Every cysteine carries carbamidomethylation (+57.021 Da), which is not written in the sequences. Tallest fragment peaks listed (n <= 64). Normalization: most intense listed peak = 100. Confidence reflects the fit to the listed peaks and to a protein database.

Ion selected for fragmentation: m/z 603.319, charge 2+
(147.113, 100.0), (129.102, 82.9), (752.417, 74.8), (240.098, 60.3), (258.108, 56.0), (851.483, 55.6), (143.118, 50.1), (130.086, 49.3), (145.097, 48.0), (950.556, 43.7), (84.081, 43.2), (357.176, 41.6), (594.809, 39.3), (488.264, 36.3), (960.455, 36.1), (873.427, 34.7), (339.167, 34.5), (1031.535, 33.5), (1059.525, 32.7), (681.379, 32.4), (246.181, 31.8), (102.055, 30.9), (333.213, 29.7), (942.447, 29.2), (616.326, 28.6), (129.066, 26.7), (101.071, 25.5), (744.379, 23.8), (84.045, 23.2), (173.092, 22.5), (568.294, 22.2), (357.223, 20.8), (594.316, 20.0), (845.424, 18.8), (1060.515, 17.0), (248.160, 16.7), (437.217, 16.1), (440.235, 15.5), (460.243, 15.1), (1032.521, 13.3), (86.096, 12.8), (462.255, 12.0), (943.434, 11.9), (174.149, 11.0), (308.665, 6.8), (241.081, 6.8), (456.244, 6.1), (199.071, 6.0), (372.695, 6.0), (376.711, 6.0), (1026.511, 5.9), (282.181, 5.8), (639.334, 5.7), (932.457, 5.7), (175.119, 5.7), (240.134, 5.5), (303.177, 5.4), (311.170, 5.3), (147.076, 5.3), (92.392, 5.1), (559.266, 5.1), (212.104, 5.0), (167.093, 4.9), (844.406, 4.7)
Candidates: {"RSLMQQESVK": "firm, 99%"}
PTMs: none
Molecular formula: C49H88N16O17S
Calculated monoisotopic mass: 1204.6234 Da
Matched intensity: 53%
Order not shown by the fragments: R1-L3
Annotated peaks:
(147.113, 100.0) <y1>, (129.102, 82.9) <y1-H2O>, (752.417, 74.8) <?>, (240.098, 60.3) <?>, (258.108, 56.0) <?>, (851.483, 55.6) <?>, (143.118, 50.1) <?>, (130.086, 49.3) <y1-NH3>, (145.097, 48.0) <?>, (950.556, 43.7) <?>, (84.081, 43.2) <imm(K-NH3)>, (357.176, 41.6) <?>, (594.809, 39.3) <precursor-NH3++>, (488.264, 36.3) <b4>, (960.455, 36.1) <b8>, (873.427, 34.7) <b7>, (339.167, 34.5) <?>, (1031.535, 33.5) <a9>, (1059.525, 32.7) <b9>, (681.379, 32.4) <?>, (246.181, 31.8) <y2>, (102.055, 30.9) <imm(E)>, (333.213, 29.7) <y3>, (942.447, 29.2) <b8-H2O>, (616.326, 28.6) <b5>, (129.066, 26.7) <?>, (101.071, 25.5) <imm(Q)>, (744.379, 23.8) <b6>, (84.045, 23.2) <imm(E-H2O)>, (173.092, 22.5) <?>, (568.294, 22.2) <?>, (357.223, 20.8) <b3>, (594.316, 20.0) <precursor-H2O++>, (845.424, 18.8) <a7>, (1060.515, 17.0) <?>, (248.160, 16.7) <?>, (437.217, 16.1) <b7++>, (440.235, 15.5) <?>, (460.243, 15.1) <?>, (1032.521, 13.3) <?>, (86.096, 12.8) <imm(L/I)>, (462.255, 12.0) <y4>, (943.434, 11.9) <b8-NH3>, (174.149, 11.0) <?>, (308.665, 6.8) <b5++>, (241.081, 6.8) <?>, (456.244, 6.1) <?>, (199.071, 6.0) <?>, (372.695, 6.0) <b6++>, (376.711, 6.0) <?>, (1026.511, 5.9) <?>, (282.181, 5.8) <?>, (639.334, 5.7) <?>, (932.457, 5.7) <a8>, (175.119, 5.7) <?>, (240.134, 5.5) <?>, (303.177, 5.4) <?>, (311.170, 5.3) <?>, (147.076, 5.3) <?>, (92.392, 5.1) <?>, (559.266, 5.1) <?>, (212.104, 5.0) <?>, (167.093, 4.9) <?>, (844.406, 4.7) <?>

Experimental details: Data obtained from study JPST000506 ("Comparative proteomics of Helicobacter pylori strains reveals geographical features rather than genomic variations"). Experimental condition: organism: Helicobacter pylori. Digestion protease: trypsin.